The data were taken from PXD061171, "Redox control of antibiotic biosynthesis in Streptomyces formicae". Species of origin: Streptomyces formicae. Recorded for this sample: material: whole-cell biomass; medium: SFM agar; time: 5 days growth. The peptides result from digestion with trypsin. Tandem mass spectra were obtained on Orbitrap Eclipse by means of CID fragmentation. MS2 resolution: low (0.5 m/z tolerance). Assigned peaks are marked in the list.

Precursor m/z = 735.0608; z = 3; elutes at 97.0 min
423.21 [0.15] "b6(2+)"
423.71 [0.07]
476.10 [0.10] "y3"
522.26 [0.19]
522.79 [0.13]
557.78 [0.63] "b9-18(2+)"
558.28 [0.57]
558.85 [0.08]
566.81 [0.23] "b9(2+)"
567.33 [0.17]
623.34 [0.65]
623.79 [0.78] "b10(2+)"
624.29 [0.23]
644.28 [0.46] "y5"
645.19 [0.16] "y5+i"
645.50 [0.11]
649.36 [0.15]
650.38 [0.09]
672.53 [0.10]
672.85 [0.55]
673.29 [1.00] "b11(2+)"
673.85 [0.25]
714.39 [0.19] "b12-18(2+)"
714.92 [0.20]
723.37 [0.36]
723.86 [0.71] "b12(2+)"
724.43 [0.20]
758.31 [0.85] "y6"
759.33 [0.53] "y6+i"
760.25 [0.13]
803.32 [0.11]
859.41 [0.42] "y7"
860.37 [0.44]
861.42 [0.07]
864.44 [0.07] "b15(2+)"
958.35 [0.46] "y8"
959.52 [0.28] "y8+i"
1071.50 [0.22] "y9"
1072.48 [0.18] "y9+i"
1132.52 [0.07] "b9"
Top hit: [TMTpro]-AALDAVESAIVTNPAWDR, probability 90%
Mass error: +0.0 ppm; Share of listed intensity explained: 61%; Backbone bonds with an ion: 7 of 17; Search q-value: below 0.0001; Protein: Exoenzymes regulatory protein AepA in lipid-linked oligosaccharide synthesis cluster (KY5_0439c, A0A291Q1R6); Neutral mass: 2202.161 Da